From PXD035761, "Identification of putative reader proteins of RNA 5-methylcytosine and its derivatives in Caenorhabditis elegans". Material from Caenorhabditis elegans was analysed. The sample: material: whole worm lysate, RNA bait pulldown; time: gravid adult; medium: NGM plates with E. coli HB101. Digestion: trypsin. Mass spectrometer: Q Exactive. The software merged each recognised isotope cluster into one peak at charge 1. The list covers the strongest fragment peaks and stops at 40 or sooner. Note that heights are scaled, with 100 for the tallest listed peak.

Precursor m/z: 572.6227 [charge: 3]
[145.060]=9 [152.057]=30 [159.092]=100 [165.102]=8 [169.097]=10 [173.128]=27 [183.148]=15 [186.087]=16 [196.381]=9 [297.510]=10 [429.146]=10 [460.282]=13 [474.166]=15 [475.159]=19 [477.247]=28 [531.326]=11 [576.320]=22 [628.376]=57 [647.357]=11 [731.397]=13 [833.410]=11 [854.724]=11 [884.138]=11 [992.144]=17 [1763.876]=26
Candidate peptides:
1. GQNIEQVNWAVGAMAK, probability 90%
Matched intensity: 35% | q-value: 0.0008 | From protein: Myosin-2 (myo-2, P12845) | Protein positions: 418-433 | Protein's organism: Caenorhabditis elegans | Order taken from the database: G1-Q2, N3-W9, G12-K16
Explained peaks:
imm. W 159.092
b2 186.087
y5 477.247
y6 576.320
y7 647.357